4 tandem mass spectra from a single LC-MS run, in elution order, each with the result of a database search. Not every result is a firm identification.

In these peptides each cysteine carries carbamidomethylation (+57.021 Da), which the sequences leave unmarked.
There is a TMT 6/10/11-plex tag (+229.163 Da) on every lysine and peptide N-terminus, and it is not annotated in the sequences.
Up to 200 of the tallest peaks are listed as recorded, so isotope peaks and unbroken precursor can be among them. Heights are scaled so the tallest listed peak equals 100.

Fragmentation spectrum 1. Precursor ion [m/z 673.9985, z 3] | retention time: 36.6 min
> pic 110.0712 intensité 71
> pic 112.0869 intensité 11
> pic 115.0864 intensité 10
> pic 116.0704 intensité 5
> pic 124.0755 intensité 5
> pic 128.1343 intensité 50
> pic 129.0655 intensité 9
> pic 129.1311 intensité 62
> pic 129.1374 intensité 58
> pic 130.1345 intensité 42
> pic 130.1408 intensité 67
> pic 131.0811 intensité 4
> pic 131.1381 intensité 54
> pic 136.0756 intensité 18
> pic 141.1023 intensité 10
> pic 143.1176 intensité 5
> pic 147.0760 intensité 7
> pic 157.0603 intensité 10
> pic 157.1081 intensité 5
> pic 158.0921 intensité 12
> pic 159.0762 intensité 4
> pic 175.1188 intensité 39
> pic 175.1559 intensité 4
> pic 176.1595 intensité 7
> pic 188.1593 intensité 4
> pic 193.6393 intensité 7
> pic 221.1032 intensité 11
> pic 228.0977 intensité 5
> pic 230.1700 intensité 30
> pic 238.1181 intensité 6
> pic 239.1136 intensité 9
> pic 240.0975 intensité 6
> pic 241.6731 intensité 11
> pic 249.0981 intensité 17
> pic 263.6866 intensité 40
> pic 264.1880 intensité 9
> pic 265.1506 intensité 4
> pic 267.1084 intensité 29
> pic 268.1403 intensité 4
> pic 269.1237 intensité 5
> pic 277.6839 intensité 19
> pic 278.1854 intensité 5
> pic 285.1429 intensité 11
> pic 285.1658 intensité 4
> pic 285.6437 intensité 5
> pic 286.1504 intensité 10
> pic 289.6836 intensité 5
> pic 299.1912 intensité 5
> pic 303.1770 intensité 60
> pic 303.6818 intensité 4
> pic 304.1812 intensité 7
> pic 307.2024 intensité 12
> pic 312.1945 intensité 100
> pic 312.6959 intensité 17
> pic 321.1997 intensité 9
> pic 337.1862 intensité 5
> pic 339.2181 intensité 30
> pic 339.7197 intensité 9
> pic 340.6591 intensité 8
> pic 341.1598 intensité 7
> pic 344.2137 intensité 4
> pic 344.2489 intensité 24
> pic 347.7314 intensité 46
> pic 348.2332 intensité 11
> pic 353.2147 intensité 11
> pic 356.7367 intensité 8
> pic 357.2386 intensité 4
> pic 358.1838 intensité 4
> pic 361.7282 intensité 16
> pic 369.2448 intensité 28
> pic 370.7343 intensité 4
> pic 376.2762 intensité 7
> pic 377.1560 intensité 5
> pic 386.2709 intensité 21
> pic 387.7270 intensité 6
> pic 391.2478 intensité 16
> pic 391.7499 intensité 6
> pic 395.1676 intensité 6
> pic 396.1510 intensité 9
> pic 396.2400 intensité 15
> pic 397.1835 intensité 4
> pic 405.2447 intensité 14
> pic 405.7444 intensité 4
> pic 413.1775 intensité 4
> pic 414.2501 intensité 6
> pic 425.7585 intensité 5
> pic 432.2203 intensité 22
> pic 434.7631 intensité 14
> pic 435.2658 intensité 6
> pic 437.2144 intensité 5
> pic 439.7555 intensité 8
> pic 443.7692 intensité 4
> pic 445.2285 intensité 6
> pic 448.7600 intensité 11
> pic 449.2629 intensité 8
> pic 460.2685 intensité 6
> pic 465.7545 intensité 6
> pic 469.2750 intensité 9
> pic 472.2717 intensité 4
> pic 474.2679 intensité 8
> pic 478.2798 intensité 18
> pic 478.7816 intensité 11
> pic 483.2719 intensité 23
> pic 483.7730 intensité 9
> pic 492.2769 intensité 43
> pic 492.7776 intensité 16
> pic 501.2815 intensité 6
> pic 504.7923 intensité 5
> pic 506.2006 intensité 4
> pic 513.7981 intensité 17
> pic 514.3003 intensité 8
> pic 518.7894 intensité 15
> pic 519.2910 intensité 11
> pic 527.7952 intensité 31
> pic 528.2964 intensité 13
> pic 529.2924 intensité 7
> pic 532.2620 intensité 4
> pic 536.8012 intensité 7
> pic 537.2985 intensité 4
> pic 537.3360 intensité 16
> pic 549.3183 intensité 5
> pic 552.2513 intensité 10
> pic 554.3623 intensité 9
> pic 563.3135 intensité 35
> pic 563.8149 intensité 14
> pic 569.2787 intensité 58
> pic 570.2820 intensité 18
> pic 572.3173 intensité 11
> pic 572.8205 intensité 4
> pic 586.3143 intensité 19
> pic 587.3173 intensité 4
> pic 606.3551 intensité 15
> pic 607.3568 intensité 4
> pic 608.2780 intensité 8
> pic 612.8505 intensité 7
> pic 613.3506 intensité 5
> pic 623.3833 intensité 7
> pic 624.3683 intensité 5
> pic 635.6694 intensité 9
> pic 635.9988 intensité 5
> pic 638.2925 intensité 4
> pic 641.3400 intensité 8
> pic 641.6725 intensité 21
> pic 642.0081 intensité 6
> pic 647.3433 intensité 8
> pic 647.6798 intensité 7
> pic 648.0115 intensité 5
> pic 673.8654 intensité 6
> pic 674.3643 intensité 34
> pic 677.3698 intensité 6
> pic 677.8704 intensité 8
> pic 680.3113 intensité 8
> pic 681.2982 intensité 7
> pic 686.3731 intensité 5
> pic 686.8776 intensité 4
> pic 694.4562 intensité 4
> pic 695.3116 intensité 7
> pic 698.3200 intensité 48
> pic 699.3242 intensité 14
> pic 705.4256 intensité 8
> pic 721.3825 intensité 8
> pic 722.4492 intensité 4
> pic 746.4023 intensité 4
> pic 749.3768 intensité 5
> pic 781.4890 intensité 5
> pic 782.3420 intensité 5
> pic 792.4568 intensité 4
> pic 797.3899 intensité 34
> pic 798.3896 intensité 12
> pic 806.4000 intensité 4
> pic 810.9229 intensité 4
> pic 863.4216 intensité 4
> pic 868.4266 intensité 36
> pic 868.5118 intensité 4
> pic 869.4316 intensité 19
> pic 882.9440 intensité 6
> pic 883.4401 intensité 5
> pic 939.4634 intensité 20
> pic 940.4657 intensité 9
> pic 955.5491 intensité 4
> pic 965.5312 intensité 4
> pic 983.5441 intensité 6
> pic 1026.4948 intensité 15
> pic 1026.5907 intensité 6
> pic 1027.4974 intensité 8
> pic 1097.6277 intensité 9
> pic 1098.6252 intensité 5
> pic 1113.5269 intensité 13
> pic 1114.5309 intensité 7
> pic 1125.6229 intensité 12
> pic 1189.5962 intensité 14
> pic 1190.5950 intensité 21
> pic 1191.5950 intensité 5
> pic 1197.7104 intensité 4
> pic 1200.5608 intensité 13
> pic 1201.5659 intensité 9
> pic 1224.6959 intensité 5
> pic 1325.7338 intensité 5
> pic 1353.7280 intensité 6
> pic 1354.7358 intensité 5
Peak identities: b4-H3PO4²⁺ (312.1945) | Imm-H (110.0712) | reporter (130.1408) | reporter (129.1311) | y2 (303.1770) | reporter (129.1374) | y4 (569.2787) | reporter (131.1381) | reporter (128.1343) | y5 (698.3200) | b8-H3PO4²⁺ (492.2769) | reporter (130.1345) | y1 (175.1188) | y7 (868.4266) | b10-H3PO4²⁺ (563.3135) | y6 (797.3899) | b9-H3PO4²⁺ (527.7952) | intact tag (230.1700) | internal EH (267.1084) | y3 (432.2203) | b1 (386.2709) | y8 (939.4634) | y7+i (869.4316) | b3²⁺ (277.6839) | y4+i (570.2820) | internal EH-H2O (249.0981) | b4-H3PO4²⁺+i (312.6959) | b5-H3PO4²⁺ (361.7282) | b8-H3PO4²⁺+i (492.7776) | b3-NH3 (537.3360) | y9 (1026.4948) | b10-H3PO4²⁺+i (563.8149) | y5+i (699.3242) | b6-H3PO4²⁺ (405.2447) | b9-H3PO4²⁺+i (528.2964) | y11 (1200.5608) | y10 (1113.5269) | y1-NH3 (158.0921) | b10-H3PO4 (1125.6229) | y6+i (798.3896) | Imm-R-NH3 (112.0869) | y4²⁺ (285.1429) | b7-H3PO4²⁺ (448.7600) | y2-NH3 (286.1504) | y4-NH3 (552.2513) | y8+i (940.4657) | y11+i (1201.5659) | internal EHE (396.1510) | b3 (554.3623) | internal EH-CO (239.1136) | b7-H3PO4²⁺+i (449.2629) | y5-H2O (680.3113) | b12-H3PO4²⁺+i (677.8704) | p-H3PO4³⁺ (641.3400) | y9+i (1027.4974) | y5-H2O²⁺ (340.6591) | b4-H3PO4 (623.3833) | b11-H3PO4²⁺ (612.8505) | y2+i (304.1812) | b1²⁺ (193.6393) | y5-H2O²⁺+i (341.1598) | y10+i (1114.5309) | y5-NH3 (681.2982) | b8-H3PO4 (983.5441) | b12-H3PO4 (1353.7280) | b6-H2O²⁺ (445.2285) | internal HEQ (395.1676) | b12-H3PO4²⁺ (677.3698) | b11-H3PO4²⁺+i (613.3506) | internal HEQ-H2O (377.1560) | b11-H3PO4 (1224.6959) | y4²⁺+i (285.6437) | b12-H3PO4+i (1354.7358) | b3²⁺+i (278.1854) | internal AVEH (437.2144) | y1-H2O (157.1081) | y2-H2O (285.1658) | internal SA-CO (131.0811) | b6-H3PO4²⁺+i (405.7444) | internal SA (159.0762) | b5-H3PO4 (722.4492) | b8-H2O²⁺ (532.2620)
Peptide call: RPAS[+79.9663]VSSSAAVEHEQR
Probability: 99%
Precursor error: -0.1 ppm
Backbone bonds with an ion: 13 of 15
Species: Homo sapiens
Precursor neutral mass: 2018.974 Da

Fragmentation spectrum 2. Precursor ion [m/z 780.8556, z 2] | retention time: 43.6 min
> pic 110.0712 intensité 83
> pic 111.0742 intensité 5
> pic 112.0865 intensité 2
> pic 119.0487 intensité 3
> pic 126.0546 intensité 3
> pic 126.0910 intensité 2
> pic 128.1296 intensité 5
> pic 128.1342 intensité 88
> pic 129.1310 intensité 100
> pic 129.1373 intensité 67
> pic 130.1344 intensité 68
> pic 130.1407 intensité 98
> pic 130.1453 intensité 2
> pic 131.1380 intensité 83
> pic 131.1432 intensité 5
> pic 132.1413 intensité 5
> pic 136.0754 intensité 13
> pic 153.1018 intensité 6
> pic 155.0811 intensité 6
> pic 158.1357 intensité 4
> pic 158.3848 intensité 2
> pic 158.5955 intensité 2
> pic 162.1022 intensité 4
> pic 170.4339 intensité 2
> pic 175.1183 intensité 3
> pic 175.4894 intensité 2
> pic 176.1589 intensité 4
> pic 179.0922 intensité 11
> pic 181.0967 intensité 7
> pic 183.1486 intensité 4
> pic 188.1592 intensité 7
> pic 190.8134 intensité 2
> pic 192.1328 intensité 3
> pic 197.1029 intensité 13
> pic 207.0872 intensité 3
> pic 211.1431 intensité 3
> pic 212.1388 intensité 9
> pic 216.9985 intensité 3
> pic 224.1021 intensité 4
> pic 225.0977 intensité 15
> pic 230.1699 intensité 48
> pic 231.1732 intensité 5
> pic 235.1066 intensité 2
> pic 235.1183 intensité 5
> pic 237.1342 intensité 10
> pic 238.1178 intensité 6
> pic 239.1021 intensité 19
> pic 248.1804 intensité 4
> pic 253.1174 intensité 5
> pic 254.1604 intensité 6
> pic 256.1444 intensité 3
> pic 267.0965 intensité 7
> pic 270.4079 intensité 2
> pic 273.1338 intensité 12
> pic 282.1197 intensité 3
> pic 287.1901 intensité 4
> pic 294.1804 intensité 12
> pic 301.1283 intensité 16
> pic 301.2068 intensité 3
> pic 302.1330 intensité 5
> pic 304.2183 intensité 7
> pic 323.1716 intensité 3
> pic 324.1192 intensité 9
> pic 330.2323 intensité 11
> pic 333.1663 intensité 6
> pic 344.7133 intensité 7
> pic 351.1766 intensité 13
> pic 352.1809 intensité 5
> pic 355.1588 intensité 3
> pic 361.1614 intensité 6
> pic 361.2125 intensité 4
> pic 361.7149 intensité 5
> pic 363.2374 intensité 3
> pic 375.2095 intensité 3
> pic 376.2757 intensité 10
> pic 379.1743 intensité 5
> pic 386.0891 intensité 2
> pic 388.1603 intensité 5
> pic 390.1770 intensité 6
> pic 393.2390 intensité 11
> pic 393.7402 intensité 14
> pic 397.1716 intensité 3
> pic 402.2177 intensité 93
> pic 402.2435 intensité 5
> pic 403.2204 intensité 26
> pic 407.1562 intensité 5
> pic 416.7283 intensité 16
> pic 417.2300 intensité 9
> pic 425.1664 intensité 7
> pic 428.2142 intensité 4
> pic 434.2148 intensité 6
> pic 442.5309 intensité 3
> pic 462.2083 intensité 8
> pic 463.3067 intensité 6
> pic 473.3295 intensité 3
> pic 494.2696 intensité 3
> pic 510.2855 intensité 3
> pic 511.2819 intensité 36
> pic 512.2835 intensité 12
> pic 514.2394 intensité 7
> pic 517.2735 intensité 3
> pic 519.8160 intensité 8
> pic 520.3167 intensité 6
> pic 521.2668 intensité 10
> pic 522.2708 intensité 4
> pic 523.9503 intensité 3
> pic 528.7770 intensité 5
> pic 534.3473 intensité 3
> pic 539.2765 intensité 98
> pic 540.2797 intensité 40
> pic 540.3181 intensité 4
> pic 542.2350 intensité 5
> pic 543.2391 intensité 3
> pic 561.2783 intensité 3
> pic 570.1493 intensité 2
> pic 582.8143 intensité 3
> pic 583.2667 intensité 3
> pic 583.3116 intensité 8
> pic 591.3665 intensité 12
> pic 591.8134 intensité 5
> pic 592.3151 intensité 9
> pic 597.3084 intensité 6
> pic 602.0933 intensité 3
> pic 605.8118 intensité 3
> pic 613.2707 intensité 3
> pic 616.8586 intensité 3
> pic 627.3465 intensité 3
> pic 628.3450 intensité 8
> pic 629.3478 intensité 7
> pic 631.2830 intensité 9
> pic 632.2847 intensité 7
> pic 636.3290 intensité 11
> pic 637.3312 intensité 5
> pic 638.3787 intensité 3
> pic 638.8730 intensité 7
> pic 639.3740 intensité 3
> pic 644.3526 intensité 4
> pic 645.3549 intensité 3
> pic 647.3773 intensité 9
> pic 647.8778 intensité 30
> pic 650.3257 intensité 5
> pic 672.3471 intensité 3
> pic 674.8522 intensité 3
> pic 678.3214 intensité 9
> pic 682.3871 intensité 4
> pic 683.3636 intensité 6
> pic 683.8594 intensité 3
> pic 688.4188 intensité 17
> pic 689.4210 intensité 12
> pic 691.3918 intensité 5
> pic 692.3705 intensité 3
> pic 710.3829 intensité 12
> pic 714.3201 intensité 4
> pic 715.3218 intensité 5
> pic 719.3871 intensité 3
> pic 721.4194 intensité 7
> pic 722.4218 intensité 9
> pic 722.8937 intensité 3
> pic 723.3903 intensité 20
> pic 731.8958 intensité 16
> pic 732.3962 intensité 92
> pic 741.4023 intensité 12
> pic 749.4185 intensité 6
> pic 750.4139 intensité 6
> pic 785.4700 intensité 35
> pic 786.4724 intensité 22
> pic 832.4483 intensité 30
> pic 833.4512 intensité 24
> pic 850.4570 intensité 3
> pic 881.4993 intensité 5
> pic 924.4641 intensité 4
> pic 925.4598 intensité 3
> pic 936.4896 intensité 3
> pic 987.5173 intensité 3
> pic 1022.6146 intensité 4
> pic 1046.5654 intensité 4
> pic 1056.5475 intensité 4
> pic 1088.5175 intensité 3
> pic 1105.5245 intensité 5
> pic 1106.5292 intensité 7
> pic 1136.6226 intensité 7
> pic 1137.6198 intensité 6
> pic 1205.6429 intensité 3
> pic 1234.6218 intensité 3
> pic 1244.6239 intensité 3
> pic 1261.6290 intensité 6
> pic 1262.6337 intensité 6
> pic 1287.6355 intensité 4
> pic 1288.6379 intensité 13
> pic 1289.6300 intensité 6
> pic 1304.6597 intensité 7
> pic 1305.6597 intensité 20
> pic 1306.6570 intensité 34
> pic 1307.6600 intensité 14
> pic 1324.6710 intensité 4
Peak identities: reporter (129.1310) | reporter (130.1407) | b3 (539.2765) | b2 (402.2177) | reporter (128.1342) | reporter (131.1380) | Imm-H (110.0712) | reporter (130.1344) | reporter (129.1373) | intact tag (230.1699) | b3+i (540.2797) | a3 (511.2819) | b6-H3PO4 (832.4483) | b2+i (403.2204) | b6-H3PO4+i (833.4512) | b6-H3PO4²⁺ (416.7283) | Imm-Y (136.0754) | a3+i (512.2835) | b4 (636.3290) | b3-H2O (521.2668) | y6 (631.2830) | b6-H3PO4²⁺+i (417.2300) | b7²⁺ (514.2394) | a5 (721.4194) | y6+i (632.2847) | y3 (390.1770) | b5 (749.4185) | reporter+i (132.1413) | reporter (128.1296) | internal PGSHY (542.2350) | b4+i (637.3312) | intact tag+i (231.1732) | internal PGSH (379.1743) | y2 (253.1174) | internal SHY (388.1603) | Imm-H+i (111.0742) | reporter (131.1432) | y7-H3PO4 (714.3201) | b1 (287.1901) | y9-H3PO4 (924.4641) | b3-H2O+i (522.2708) | internal PGSHY+i (543.2391) | y9-H3PO4+i (925.4598) | internal GSH (282.1197) | y6-H2O (613.2707) | b10-H3PO4²⁺ (605.8118) | y2-H2O (235.1066) | reporter (130.1453)
Peptide call: GDHPLT[+79.9663]PGSHYA
Probability: 99%
Precursor error: -0.4 ppm
Backbone bonds with an ion: 9 of 11
Species: Homo sapiens
Precursor neutral mass: 1559.697 Da

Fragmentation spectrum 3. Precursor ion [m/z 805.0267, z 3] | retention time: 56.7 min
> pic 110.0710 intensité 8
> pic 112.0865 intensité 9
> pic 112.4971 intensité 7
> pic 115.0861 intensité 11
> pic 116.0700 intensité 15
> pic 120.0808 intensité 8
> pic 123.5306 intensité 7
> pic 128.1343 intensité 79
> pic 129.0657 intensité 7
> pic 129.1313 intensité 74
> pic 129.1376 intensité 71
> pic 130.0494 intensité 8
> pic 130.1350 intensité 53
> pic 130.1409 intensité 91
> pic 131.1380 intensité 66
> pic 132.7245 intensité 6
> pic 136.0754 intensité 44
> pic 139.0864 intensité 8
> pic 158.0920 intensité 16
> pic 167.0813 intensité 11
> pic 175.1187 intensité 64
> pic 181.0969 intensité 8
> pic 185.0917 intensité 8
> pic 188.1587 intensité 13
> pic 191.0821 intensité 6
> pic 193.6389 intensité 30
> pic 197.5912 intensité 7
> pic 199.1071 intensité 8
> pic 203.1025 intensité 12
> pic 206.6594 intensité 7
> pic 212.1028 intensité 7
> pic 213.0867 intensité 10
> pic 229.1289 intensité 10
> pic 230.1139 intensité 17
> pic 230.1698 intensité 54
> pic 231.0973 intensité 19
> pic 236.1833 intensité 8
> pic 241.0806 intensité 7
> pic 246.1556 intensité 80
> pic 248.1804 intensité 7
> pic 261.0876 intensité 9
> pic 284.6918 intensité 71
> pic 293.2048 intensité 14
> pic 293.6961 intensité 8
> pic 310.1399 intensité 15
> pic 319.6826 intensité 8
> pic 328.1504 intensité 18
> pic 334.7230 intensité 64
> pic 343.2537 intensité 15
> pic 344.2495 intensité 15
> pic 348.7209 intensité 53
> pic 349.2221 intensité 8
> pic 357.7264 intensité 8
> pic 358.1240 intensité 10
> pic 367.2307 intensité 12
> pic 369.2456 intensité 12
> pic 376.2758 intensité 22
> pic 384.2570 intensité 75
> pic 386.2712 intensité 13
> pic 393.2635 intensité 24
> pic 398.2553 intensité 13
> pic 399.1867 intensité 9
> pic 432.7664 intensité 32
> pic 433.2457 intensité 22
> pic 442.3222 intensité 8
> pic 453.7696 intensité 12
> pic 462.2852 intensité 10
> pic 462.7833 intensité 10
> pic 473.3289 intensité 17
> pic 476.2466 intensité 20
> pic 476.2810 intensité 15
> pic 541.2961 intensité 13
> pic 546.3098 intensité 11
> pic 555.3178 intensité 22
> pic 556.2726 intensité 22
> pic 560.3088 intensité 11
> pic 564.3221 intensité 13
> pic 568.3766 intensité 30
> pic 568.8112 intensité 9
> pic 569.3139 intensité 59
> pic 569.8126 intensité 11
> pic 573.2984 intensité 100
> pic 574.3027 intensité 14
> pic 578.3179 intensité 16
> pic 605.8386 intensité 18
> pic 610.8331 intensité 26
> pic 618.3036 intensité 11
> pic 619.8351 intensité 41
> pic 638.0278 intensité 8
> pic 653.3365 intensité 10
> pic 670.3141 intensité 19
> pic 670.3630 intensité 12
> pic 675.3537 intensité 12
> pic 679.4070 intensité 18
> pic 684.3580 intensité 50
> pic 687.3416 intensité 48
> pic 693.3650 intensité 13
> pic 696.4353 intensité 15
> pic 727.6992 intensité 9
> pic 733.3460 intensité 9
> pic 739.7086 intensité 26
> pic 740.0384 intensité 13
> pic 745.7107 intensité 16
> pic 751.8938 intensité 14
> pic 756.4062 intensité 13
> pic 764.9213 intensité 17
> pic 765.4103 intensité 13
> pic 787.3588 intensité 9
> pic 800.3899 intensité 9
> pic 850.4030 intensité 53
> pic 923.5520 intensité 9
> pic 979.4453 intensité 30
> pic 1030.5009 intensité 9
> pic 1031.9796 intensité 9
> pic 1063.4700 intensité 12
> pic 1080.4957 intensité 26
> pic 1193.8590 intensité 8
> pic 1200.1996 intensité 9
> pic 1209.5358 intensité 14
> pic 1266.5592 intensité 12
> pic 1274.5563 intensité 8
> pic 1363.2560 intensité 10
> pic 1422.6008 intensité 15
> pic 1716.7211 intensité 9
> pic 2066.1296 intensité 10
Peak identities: y5 (573.2984) | reporter (130.1409) | y2 (246.1556) | reporter (128.1343) | reporter (129.1313) | reporter (129.1376) | b3-H3PO4²⁺ (284.6918) | reporter (131.1380) | y1 (175.1187) | intact tag (230.1698) | reporter (130.1350) | y7 (850.4030) | b4-H3PO4²⁺ (348.7209) | y6 (687.3416) | Imm-Y (136.0754) | b3-H3PO4 (568.3766) | y8 (979.4453) | b1²⁺ (193.6389) | y9 (1080.4957) | y5-NH3 (556.2726) | y4 (476.2466) | y6-NH3 (670.3141) | internal ET (231.0973) | internal PTE (328.1504) | y4-NH3²⁺ (230.1139) | y1-NH3 (158.0920) | b4-H3PO4 (696.4353) | internal PTE-H2O (310.1399) | y13-H3PO4 (1422.6008) | y10 (1209.5358) | y5+i (574.3027) | b5-H3PO4²⁺ (398.2553) | b1 (386.2712) | internal ET-CO (203.1025) | y11 (1266.5592) | y9-NH3 (1063.4700) | b9-H3PO4²⁺ (618.3036) | internal ET-H2O (213.0867) | y2-NH3 (229.1289) | b11-H3PO4²⁺ (733.3460) | internal PTEA (399.1867) | Imm-R-NH3 (112.0865) | internal PT-H2O (181.0969) | internal PT (199.1071) | b4-H3PO4²⁺+i (349.2221) | internal NP (212.1028)
Peptide call: RIS[+79.9663]QVSS[+79.9663]GETEYNPTEAR
Probability: 60%
Other contenders: RIS[+79.9663]QVS[+79.9663]SGETEYNPTEAR, 40%
Species: Homo sapiens
Precursor neutral mass: 2412.058 Da

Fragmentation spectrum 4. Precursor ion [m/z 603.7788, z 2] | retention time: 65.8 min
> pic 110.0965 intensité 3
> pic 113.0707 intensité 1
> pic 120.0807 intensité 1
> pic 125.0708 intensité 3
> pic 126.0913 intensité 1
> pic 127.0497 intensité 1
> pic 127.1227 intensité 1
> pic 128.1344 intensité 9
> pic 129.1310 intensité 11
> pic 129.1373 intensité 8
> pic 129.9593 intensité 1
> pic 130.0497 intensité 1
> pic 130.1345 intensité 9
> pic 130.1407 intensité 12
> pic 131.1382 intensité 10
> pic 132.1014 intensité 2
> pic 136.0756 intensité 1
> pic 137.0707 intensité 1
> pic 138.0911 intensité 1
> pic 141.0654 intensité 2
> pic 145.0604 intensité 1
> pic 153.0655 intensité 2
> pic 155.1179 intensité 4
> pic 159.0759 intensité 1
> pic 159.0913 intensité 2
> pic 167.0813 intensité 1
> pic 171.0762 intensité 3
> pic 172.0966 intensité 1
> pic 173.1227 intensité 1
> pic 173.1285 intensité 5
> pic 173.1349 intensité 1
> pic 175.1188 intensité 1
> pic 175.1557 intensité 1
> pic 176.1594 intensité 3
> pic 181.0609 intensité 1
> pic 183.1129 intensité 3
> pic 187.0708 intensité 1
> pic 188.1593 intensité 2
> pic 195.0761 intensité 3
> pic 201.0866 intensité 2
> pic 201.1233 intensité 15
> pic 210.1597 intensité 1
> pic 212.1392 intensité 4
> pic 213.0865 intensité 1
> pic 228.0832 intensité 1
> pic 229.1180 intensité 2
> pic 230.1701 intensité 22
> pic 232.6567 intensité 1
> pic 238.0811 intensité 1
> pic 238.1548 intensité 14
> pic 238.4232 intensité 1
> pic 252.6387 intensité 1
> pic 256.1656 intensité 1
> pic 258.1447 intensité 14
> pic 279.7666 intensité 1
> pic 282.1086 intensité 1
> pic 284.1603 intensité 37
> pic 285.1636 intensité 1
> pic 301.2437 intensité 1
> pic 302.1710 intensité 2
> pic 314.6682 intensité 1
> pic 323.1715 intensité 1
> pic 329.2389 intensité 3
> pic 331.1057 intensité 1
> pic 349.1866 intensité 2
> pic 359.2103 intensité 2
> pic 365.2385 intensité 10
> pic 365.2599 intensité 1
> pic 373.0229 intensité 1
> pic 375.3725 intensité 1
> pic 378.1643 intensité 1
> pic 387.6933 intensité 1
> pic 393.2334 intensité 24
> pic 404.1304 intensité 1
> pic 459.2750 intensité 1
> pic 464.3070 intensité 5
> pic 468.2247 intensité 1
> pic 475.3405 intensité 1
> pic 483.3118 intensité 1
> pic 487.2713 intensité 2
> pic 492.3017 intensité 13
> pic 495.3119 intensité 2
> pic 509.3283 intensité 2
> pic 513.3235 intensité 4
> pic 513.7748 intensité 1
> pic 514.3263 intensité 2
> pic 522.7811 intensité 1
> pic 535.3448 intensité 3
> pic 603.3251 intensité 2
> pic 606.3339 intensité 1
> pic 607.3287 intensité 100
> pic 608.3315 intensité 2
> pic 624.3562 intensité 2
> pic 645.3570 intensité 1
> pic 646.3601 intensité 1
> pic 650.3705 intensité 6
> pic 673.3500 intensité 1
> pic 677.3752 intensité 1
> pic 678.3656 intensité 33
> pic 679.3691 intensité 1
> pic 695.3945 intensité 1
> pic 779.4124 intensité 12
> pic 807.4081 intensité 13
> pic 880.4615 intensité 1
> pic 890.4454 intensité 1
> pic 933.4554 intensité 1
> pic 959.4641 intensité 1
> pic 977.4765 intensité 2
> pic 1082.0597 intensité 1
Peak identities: b3 (607.3287) | b4 (678.3656) | b1 (393.2334) | intact tag (230.1701) | y2-H3PO4 (201.1233) | b2 (492.3017) | b5 (807.4081) | reporter (130.1407) | a5 (779.4124) | reporter (129.1310) | reporter (131.1382) | a1 (365.2385) | reporter (128.1344) | reporter (130.1345) | reporter (129.1373) | a4 (650.3705) | a2 (464.3070) | b3+i (608.3315) | y3-H3PO4 (302.1710) | internal AE (201.0866) | y1 (132.1014) | b7-H3PO4 (977.4765) | b6-H2O (890.4454) | internal DA-CO (159.0759) | reporter (127.1227) | Imm-Y (136.0756) | b4+i (679.3691) | internal DA (187.0708)
Peptide call: YVDAETS[+79.9663]L
Probability: 80%
Other contenders: YVDAET[+79.9663]SL, 20%
Species: Homo sapiens
Precursor neutral mass: 1205.543 Da

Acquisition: The material is from Homo sapiens. Conditions of this sample: material: biliary tract cancer cells; strain: KKU-100; time: 30 min; extract: Fe(III)-IMAC phosphopeptide enrichment. For digestion, trypsin was used. The instrument was Q Exactive.